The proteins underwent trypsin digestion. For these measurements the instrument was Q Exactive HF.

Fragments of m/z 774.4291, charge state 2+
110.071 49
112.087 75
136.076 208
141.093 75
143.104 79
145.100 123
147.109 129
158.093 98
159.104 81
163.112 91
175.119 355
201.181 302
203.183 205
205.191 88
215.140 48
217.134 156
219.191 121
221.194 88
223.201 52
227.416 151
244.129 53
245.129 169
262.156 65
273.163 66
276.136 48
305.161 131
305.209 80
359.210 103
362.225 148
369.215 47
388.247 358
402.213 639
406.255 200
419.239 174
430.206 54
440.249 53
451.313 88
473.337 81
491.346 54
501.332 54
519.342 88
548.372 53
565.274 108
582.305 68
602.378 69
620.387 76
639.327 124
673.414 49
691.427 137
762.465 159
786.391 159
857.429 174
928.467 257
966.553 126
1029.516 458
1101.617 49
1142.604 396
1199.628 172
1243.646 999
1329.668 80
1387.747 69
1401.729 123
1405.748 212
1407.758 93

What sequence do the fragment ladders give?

In neutral form, the 2+ precursor at m/z 774.4291 has a mass of 1546.844 Da.

Reading the y ions from the C-terminus, with water plus a proton (19.018) as the start:
y1 175.119: +156.101 = R
y3 419.239: +244.120 = possibly F + P, or L/I + M (order not shown)
y4 582.305: +163.066 = Y
y5 639.327: +57.022 = G
y6 786.391: +147.064 = F
y7 857.429: +71.038 = A
y8 928.467: +71.038 = A
y9 1029.516: +101.049 = T
y10 1142.604: +113.088 = L/I
Last y ion to MH+: 405.25 = T with the terminal +304.21

Starting from a proton (1.007), the b series reads from the N-terminus:
b1 406.255: +405.248 = T with the terminal +304.21
b2 519.342: +113.087 = L/I
b3 620.387: +101.045 = T
b4 691.427: +71.040 = A
b5 762.465: +71.038 = A
b7 966.553: +204.088 = possibly F + G (order not shown)

Result: [iTRAQ8plex]-TLTAAFGY<244.120>R, incomplete where a mass is shown. L = Leu or Ile.

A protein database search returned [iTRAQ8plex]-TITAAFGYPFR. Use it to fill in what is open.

The gap of 244.120 is PF, calculated 244.121.
Calculated mass 1546.845 Da; observed 1546.844 Da.

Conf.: very high
Fragment annotation:
175.119,y1
419.239,y3
582.305,y4
639.327,y5
786.391,y6
857.429,y7
928.467,y8
1029.516,y9
1142.604,y10
406.255,b1
519.342,b2
620.387,b3
691.427,b4
762.465,b5
966.553,b7
158.093,y1-NH3
305.161,y2-NH3
402.213,y3-NH3
565.274,y4-NH3
501.332,b2-H2O
602.378,b3-H2O
673.414,b4-H2O
491.346,a2
215.140,int(IT)
217.134,int(PF-CO)
244.129,int(TAA)
245.129,int(PF)
276.136,int(AFG)
112.087,R-NH3 immonium
136.076,Y immonium